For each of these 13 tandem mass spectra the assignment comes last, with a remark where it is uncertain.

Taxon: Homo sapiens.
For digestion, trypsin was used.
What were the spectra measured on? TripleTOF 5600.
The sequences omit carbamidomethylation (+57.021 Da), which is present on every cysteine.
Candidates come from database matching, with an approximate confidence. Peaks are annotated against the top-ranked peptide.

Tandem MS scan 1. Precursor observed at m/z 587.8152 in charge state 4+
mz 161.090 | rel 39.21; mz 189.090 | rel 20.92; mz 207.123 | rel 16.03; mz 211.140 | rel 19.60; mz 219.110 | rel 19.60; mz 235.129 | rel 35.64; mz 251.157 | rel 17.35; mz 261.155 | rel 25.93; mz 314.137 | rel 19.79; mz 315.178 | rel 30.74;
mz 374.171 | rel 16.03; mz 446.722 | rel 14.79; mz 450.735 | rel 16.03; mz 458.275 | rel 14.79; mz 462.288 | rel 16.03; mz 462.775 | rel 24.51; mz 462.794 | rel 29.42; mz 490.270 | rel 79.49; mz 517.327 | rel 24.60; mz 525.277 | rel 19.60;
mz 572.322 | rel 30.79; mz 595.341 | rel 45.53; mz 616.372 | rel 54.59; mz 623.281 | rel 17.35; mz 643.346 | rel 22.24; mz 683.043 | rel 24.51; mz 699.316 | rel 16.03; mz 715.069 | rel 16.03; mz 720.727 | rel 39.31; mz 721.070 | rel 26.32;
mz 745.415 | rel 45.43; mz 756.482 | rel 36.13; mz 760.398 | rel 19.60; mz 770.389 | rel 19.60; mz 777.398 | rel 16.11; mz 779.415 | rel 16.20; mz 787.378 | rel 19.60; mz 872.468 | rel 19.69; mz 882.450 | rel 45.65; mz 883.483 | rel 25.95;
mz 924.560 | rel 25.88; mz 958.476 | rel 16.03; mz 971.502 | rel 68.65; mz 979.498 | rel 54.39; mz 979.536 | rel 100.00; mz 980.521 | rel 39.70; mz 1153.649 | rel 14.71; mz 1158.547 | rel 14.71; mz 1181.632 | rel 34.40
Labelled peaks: 616.372 y5, 745.415 y6, 979.536 y8, 490.270 y8^2, 595.341 y10^2, 720.727 y19^3, 189.090 b2, 374.171 b4, 958.476 b18-NH3^2, 161.090 a2, 315.178 internal ASR
Potential peptides: {"TSNASRPNFLAPLPHEVTQLR": "strong"}
Modified residues: none
Error: -3.4 ppm
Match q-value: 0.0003
Measured neutral mass: 2347.232 Da

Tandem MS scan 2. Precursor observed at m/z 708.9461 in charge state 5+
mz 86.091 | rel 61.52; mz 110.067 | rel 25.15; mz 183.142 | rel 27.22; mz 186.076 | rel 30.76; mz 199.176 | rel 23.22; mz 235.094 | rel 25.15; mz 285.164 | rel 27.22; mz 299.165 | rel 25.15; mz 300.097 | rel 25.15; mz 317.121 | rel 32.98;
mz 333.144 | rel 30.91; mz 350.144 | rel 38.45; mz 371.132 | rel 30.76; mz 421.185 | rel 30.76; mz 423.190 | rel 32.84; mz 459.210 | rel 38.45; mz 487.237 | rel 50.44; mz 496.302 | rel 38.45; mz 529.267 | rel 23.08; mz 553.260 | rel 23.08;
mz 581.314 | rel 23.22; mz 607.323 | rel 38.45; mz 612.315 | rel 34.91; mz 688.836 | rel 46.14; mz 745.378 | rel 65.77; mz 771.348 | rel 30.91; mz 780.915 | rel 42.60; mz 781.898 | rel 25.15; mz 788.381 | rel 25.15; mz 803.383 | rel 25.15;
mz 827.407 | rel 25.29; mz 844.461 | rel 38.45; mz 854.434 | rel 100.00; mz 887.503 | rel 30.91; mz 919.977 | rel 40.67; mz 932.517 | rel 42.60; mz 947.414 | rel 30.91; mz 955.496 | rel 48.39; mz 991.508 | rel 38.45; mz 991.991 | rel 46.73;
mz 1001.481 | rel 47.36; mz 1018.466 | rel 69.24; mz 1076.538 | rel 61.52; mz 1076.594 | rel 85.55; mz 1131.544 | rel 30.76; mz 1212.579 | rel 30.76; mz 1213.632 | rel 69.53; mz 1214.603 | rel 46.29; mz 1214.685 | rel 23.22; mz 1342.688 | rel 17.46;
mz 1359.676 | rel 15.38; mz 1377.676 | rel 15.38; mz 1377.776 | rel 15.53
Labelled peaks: 496.302 y4, 932.517 y8, 1213.632 y11, 607.323 y11^2, 688.836 y12^2, 745.378 y13^2, 780.915 y14^2, 854.434 y15^2, 919.977 y16^2, 955.496 y17^2, 947.414 b9, 1018.466 b10, 1131.544 b11, 1359.676 y12-NH3
Potential peptides: {"ATSNICTAQALLANMAAMFAIYHGSHGLEHIAR": "strong"}
Modified residues: only the fixed ones
Error: -8.0 ppm
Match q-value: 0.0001
Measured neutral mass: 3539.694 Da

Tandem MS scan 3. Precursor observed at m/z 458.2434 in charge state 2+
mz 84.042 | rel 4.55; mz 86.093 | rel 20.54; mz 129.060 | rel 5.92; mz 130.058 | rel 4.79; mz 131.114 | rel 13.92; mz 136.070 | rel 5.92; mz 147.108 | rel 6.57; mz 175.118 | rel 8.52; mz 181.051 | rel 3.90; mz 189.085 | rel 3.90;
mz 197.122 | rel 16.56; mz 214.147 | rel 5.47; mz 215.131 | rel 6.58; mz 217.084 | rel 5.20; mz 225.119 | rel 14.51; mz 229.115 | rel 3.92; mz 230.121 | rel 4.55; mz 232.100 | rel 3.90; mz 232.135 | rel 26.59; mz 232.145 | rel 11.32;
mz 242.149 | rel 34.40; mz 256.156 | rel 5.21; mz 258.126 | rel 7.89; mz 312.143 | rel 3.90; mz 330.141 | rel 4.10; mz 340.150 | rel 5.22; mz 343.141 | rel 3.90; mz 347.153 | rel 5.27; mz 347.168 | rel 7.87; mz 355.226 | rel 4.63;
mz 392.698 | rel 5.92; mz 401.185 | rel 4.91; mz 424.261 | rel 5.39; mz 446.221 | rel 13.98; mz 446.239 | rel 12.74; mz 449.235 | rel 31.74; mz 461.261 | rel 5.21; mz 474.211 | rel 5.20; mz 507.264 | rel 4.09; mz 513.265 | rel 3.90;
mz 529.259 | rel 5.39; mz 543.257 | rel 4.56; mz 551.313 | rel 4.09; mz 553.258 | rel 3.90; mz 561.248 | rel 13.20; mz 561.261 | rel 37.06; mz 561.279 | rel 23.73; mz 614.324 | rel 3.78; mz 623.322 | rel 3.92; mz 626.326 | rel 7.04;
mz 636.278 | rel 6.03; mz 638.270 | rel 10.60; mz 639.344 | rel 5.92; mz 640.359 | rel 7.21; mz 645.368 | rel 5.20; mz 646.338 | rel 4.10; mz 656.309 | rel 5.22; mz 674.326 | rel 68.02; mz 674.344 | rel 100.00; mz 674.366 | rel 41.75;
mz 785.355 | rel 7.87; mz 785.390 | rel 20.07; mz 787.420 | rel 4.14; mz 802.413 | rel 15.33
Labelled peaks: 175.118 y1, 232.145 y2, 347.168 y3, 446.239 y4, 561.261 y5, 674.344 y6, 802.413 y7, 242.149 b2, 330.141 y3-NH3, 543.257 y5-H2O, 785.390 y7-NH3, 392.698 y7-H2O^2, 551.313 b5-H2O, 449.235 prec-H2O^2
Potential peptides: {"LQIDVDGR": "very strong"}
Modified residues: none
Error: -10.8 ppm
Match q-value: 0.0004
Measured neutral mass: 914.472 Da

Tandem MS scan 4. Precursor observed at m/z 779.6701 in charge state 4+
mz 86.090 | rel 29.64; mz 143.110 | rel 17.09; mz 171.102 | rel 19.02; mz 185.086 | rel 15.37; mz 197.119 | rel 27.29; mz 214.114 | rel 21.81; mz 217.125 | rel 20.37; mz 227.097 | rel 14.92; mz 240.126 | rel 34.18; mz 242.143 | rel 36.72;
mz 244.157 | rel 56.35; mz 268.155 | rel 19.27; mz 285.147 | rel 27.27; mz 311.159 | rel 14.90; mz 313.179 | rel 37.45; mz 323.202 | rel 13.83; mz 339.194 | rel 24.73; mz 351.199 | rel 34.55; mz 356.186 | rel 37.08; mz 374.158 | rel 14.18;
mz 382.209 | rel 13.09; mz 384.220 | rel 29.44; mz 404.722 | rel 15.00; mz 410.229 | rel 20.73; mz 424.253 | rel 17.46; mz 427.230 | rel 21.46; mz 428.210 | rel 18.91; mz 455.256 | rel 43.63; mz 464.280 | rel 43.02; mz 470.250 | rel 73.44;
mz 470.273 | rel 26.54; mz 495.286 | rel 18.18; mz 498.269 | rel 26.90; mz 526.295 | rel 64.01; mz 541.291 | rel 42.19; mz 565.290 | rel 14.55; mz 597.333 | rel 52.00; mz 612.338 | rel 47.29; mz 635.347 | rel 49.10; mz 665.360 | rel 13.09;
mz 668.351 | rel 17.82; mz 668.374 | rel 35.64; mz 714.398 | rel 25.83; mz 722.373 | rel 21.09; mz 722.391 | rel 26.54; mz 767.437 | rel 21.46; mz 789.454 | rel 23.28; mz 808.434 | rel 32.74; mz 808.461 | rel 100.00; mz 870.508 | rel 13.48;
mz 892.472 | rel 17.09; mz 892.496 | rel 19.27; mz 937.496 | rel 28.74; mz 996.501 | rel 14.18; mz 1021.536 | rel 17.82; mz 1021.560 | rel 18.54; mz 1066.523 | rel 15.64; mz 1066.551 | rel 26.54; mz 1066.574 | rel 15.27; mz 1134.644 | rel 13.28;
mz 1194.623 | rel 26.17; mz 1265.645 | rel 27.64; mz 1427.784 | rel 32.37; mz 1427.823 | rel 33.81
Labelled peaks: 541.291 y5, 612.338 y6, 808.461 y8, 937.496 y9, 1066.551 y10, 1194.623 y11, 1265.645 y12, 384.220 b5, 455.256 b6, 526.295 b7, 597.333 b8, 668.374 b9, 767.437 b10, 356.186 y3-NH3, 1066.574 y22-H2O^2, 424.253 internal PAAIA
Potential peptides: {"AVAAAAAAAVTPAAIAAATTTLAQEEPVAAPEPK via the M+1 peak": "strong"}
Modified residues: none
Measured neutral mass: 3114.651 Da (M+1 peak)

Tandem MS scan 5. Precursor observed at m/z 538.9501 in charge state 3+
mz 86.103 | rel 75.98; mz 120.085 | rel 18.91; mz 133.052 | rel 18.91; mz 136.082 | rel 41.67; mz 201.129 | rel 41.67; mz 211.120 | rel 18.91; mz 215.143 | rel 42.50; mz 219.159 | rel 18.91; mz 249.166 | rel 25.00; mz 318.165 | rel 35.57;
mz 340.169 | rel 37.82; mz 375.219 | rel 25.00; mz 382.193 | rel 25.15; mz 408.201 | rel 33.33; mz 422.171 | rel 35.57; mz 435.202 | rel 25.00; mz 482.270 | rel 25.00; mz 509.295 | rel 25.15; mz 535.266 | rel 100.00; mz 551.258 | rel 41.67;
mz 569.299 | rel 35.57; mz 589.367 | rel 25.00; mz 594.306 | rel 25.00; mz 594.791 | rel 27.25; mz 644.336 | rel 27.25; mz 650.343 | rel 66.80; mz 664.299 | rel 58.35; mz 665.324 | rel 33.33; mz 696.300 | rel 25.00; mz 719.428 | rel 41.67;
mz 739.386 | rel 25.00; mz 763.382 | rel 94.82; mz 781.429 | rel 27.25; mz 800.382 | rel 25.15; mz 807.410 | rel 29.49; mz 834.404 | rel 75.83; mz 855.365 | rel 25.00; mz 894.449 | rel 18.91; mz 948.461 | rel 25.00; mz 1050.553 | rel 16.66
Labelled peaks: 535.266 y4, 664.299 y5, 763.382 y6, 382.193 y6^2, 834.404 y7, 569.299 b6, 650.343 b7-H2O
Potential peptides: {"ELTGPAVLAVELCSR": "strong"}
Modified residues: only the fixed ones
Error: -10.0 ppm
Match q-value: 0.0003
Measured neutral mass: 1613.828 Da

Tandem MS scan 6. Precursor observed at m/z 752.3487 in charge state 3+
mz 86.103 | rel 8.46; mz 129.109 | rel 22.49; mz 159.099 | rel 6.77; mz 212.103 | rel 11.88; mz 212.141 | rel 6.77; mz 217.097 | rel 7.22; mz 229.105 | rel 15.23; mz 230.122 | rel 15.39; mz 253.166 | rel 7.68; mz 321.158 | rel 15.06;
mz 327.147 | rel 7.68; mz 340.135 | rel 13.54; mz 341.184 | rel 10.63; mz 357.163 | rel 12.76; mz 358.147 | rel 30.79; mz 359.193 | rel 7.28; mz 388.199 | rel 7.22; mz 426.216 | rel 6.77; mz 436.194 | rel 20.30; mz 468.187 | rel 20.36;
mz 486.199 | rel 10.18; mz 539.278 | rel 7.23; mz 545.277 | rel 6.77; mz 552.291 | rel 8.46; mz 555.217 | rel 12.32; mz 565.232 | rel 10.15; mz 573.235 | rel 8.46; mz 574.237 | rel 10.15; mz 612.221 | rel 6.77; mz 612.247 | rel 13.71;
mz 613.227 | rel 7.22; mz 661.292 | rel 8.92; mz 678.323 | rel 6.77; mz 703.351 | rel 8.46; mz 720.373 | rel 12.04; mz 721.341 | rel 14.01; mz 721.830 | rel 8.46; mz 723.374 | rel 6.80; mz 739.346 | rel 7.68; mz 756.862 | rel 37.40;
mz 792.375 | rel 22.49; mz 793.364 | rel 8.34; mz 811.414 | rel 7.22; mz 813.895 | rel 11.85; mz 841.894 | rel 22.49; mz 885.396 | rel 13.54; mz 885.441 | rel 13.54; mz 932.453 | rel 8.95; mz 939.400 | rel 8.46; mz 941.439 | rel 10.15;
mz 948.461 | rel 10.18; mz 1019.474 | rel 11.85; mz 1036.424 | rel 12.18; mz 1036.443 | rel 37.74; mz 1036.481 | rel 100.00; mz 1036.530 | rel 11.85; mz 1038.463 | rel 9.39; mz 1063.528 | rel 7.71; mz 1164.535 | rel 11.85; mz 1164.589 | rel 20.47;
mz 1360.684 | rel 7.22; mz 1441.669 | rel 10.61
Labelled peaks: 885.441 y16^2, 1063.528 y19^2, 358.147 b3, 486.199 b4, 573.235 b5, 1360.684 y12-NH3, 340.135 b3-H2O, 468.187 b4-H2O, 555.217 b5-H2O
Potential peptides: {"EMPQSFSAITLSNTEMNNIK": "weak"}
Measured neutral mass: 2254.024 Da

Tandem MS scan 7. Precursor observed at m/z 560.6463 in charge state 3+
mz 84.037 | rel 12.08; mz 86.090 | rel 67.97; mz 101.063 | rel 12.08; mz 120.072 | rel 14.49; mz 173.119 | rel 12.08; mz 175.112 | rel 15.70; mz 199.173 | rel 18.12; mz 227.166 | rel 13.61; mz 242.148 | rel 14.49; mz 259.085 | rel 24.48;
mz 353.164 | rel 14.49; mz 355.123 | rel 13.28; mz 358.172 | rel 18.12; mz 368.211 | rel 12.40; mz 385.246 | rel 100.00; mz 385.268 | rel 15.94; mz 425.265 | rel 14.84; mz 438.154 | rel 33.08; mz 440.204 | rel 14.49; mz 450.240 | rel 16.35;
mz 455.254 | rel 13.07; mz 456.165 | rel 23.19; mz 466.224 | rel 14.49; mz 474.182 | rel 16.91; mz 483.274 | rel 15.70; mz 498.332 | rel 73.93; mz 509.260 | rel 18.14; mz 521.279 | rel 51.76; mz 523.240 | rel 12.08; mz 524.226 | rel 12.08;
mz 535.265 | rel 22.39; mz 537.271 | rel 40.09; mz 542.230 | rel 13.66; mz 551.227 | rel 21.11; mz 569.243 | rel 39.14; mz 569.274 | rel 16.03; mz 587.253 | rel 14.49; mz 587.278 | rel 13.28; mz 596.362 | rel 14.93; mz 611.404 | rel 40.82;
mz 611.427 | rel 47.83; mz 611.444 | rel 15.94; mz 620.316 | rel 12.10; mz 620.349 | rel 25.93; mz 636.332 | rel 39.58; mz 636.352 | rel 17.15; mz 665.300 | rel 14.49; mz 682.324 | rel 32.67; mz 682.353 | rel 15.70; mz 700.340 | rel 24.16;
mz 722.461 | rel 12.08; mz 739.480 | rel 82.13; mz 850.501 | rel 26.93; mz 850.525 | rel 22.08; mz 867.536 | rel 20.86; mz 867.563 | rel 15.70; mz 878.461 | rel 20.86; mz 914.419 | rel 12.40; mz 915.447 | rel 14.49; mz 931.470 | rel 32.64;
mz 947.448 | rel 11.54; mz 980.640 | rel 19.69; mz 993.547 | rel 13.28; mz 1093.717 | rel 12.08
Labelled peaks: 498.332 y4, 611.427 y5, 739.480 y6, 867.536 y7, 980.640 y8, 1093.717 y9, 474.182 b4, 587.278 b5, 700.340 b6, 722.461 y6-NH3, 850.525 y7-NH3, 355.123 b3-H2O, 456.165 b4-H2O, 682.353 b6-H2O
Potential peptides: {"EENTIILQQLLPLR": "strong"}
Modified residues: none
Error: -26.6 ppm
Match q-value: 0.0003
Measured neutral mass: 1678.917 Da

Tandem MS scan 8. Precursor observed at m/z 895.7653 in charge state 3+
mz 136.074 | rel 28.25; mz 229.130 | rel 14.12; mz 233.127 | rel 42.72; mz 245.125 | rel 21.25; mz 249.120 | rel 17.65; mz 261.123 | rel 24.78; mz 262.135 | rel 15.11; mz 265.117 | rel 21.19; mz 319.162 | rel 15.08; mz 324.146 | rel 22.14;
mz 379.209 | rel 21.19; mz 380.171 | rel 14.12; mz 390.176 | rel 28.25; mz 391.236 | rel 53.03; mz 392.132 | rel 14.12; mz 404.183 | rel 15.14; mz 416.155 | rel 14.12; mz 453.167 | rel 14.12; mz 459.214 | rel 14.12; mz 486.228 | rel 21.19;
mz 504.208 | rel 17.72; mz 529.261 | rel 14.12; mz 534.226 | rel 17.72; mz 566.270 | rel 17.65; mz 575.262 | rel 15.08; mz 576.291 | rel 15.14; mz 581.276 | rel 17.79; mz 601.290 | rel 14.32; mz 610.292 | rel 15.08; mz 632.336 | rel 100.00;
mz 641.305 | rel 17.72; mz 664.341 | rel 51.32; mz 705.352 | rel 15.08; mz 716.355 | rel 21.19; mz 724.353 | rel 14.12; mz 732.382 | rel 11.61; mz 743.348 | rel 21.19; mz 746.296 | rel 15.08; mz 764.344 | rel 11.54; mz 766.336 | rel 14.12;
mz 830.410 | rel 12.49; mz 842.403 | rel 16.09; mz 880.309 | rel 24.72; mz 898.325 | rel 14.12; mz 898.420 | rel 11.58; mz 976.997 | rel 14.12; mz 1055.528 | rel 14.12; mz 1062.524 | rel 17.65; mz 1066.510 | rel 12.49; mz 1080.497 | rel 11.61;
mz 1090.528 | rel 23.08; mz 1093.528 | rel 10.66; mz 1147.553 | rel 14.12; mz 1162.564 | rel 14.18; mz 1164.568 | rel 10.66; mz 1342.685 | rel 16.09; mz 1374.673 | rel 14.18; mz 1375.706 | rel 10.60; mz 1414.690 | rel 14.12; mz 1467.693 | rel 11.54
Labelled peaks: 632.336 y6, 898.420 y8, 261.123 b2, 1090.528 y19-NH3^2
Potential peptides: {"M[+15.9949]LVEEEGLQLLCDIQEHSEATPK": "weak"}
Measured neutral mass: 2684.274 Da

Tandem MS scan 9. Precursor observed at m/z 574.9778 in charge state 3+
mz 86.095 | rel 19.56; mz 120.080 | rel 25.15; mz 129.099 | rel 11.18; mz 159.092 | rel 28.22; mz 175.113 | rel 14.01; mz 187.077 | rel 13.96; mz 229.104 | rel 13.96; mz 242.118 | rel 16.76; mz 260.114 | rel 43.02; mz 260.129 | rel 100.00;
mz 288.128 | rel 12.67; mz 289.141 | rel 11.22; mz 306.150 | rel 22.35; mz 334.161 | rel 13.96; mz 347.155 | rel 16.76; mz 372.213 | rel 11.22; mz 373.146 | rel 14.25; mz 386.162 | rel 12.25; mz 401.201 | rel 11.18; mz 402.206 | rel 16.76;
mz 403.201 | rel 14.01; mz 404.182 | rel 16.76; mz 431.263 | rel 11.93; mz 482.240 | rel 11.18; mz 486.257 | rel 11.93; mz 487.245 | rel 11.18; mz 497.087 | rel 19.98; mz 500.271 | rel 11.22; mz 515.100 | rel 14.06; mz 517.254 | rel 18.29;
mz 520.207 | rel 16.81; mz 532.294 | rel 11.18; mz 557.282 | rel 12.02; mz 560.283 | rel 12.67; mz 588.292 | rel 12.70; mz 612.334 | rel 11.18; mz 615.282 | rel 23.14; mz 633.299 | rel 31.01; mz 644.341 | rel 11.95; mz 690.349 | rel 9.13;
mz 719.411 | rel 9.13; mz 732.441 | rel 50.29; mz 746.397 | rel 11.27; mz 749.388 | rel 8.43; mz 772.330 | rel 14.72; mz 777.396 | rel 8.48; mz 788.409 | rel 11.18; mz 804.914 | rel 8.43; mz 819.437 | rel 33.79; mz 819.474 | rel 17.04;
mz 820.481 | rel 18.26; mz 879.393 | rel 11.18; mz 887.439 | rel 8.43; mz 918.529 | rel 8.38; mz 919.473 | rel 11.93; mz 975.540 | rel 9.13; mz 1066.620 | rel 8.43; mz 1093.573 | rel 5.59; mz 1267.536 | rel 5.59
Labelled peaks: 732.441 y6, 819.474 y7, 918.529 y8, 612.334 y11^2, 401.201 b4, 500.271 b5, 557.282 b6, 260.129 a3, 86.095 Imm-L/I, 120.080 Imm-F
Potential peptides: {"SAELVGTFVSPEVFLK": "strong"}
Modified residues: none
Error: -7.2 ppm
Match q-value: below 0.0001
Measured neutral mass: 1721.912 Da

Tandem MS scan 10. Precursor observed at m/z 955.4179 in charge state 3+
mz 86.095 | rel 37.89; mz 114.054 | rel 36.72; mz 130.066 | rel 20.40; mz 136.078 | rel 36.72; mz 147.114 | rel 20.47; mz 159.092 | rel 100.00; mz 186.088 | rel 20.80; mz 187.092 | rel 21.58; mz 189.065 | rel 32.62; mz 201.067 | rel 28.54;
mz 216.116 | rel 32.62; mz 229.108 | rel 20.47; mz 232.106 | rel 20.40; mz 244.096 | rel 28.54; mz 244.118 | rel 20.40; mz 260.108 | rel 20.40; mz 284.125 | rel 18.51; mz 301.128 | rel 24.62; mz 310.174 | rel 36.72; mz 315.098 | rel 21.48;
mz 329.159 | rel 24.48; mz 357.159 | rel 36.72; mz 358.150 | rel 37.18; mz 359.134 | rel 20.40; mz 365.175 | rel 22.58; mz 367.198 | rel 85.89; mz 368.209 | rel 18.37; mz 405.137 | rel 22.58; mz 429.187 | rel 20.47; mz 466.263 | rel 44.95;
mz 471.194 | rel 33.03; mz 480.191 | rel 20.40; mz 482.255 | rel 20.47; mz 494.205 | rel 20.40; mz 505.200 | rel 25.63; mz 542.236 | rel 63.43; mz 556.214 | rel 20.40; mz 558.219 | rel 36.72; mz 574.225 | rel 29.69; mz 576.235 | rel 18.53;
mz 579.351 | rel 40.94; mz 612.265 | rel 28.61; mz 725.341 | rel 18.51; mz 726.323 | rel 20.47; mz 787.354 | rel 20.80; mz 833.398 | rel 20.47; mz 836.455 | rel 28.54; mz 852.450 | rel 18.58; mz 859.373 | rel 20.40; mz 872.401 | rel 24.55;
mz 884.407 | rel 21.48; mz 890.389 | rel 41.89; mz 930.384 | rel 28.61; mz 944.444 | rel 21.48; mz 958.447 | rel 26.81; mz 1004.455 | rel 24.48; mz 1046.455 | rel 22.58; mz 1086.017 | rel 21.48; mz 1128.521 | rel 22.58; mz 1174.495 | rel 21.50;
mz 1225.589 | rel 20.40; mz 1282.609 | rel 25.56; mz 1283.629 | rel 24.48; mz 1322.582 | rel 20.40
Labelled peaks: 147.114 y1, 310.174 y2, 367.198 y3, 466.263 y4, 579.351 y5, 836.455 y8, 1225.589 y11, 1282.609 y12, 260.108 b3, 726.323 y14-NH3^2, 1322.582 y24-H2O^2, 890.389 b8-NH3, 358.150 internal GWN, 429.187 internal AGWN, 86.095 Imm-L/I, 136.078 Imm-Y, 159.092 Imm-W
Potential peptides: {"MAGWNAYIDNLM[+15.9949]ADGTCQDAAIVGYK": "moderate", "M[+15.9949]AGWNAYIDNLMADGTCQDAAIVGYK": "very weak"}
Localization is not certain.
Measured neutral mass: 2863.232 Da

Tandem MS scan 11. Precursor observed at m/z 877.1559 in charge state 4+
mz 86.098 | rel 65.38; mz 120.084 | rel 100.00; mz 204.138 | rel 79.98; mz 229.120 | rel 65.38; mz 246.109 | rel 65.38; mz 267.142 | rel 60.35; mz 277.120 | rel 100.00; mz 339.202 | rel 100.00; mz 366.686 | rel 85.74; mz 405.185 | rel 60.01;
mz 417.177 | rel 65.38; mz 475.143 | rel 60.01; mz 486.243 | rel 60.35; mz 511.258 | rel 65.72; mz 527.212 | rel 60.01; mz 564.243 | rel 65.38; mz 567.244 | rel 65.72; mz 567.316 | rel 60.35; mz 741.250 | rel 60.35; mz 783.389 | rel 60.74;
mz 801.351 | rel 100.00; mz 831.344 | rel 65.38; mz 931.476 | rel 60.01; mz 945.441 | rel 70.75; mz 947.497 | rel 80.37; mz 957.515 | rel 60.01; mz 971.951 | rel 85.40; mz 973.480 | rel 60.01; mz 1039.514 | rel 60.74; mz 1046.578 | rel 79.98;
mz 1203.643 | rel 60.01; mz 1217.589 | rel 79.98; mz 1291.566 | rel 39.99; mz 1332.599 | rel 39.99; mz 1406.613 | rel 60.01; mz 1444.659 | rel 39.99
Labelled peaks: 204.138 y2, 1039.514 y10, 1291.566 y12, 1406.613 y13, 277.120 b2, 511.258 y10-H2O^2, 86.098 Imm-L/I
Potential peptides: {"FEVDDEDLQDEPLQITVLDHDTYSANDAIGK": "weak"}
Measured neutral mass: 3504.594 Da

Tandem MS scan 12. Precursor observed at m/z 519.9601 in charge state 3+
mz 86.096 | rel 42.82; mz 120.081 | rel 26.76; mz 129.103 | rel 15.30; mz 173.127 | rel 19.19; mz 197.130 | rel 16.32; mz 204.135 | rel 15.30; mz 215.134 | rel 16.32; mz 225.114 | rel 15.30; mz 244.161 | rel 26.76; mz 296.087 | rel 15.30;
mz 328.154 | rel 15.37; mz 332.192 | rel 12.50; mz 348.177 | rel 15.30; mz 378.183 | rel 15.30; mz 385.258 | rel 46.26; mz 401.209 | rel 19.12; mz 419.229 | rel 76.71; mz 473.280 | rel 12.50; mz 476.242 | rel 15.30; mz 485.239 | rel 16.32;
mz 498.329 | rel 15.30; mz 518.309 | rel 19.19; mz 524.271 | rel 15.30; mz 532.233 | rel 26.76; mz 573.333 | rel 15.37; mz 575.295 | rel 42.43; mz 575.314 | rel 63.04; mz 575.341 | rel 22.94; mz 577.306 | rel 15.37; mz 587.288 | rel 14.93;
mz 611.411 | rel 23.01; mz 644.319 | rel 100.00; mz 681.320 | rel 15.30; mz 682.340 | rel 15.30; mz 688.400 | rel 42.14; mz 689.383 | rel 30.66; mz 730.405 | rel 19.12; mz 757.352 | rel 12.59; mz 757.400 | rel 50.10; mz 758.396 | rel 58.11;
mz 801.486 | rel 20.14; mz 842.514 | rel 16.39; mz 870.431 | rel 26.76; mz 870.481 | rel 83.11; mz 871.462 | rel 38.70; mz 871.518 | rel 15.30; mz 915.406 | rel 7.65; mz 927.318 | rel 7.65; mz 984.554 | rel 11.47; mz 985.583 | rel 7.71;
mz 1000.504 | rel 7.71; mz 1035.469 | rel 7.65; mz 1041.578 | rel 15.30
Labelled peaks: 204.135 y2, 332.192 y4, 419.229 y5, 575.314 y7, 688.400 y8, 801.486 y9, 644.319 b6, 757.400 b7, 870.481 b8, 129.103 y1-H2O, 401.209 y5-H2O, 86.096 Imm-L/I
Potential peptides: {"[-17.0265]-QPQGHLLLIGVSGAGK": "strong"}
Modified residues: cyclisation to pyroglutamate on the N-terminus
Error: -5.8 ppm
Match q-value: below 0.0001
Measured neutral mass: 1556.858 Da

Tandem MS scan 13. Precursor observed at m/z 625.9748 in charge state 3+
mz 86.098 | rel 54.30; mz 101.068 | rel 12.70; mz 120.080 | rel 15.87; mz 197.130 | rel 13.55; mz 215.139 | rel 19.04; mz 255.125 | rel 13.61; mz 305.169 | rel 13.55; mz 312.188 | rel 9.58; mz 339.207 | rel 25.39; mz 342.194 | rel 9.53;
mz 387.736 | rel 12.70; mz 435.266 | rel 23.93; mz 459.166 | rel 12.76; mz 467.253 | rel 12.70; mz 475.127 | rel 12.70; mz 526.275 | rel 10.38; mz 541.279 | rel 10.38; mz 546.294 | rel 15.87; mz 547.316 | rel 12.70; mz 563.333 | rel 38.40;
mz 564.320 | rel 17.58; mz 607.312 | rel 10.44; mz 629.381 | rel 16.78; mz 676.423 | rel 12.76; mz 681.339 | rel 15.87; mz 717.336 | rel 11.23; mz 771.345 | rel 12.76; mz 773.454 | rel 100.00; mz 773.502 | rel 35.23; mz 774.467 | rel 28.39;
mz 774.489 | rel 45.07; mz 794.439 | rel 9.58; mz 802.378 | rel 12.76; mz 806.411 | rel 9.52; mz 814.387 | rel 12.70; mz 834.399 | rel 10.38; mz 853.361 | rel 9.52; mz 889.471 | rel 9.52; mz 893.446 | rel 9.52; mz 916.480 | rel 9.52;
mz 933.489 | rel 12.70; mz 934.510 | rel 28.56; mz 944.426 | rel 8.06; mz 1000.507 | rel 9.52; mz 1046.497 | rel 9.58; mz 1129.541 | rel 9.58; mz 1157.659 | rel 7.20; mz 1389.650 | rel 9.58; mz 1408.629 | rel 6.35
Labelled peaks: 435.266 y3, 563.333 y4, 676.423 y5, 773.454 y6, 933.489 y7, 467.253 y7^2, 814.387 b7, 546.294 y4-NH3, 916.480 y7-NH3, 681.339 b6-H2O, 215.139 a2, 86.098 Imm-L/I, 120.080 Imm-F
Potential peptides: {"EIILDDDECPLQIFR": "strong"}
Modified residues: only the fixed ones
Error: -3.1 ppm
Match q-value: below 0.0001
Measured neutral mass: 1874.903 Da